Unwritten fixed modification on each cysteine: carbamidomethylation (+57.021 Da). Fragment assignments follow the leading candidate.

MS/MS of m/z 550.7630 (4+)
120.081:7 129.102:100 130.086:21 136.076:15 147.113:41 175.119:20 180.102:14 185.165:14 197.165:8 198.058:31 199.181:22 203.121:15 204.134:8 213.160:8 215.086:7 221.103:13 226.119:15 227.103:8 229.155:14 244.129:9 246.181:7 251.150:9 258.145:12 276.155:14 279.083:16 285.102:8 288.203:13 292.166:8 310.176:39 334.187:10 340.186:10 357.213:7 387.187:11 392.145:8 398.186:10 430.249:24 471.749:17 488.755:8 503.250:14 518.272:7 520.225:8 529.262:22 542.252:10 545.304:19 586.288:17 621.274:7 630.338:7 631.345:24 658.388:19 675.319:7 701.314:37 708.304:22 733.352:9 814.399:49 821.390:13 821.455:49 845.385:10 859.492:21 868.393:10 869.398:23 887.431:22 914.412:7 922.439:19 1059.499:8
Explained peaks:
y1-H2O: 129.102
y1: 147.113
y6: 708.304
a2: 199.181
y1-NH3: 130.086
y8: 922.439
y2: 276.155
y7: 821.390
y2-H2O: 258.145
y3-H2O: 387.187
y14^2: 845.385
y4: 520.225
y9: 1059.499
y5: 621.274
Peptide matches:
- LLM[+15.9949]HLEEMQHTISTDEEK | 0.80
- LLMHLEEM[+15.9949]QHTISTDEEK | 0.15
These differ only in where the modification sits.
From protein: Rho guanine nucleotide exchange factor 1 (ARHGEF1, Q92888)
Location: 197-214
Species: Homo sapiens
Measured neutral mass: 2199.023 Da

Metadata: Sample origin: Homo sapiens. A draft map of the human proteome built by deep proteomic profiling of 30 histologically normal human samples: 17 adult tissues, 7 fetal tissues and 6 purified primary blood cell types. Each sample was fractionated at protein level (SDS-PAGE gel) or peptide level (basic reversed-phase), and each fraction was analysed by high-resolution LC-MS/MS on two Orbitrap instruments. The sample: clinical group: histologically normal; time: adult; material: CD4+ T cells; extract: basic reversed-phase peptide fractionation; method: basic reversed-phase fractionation, LTQ Orbitrap Elite; fraction: 22. Protease used: trypsin. The experiment used HCD for fragmentation.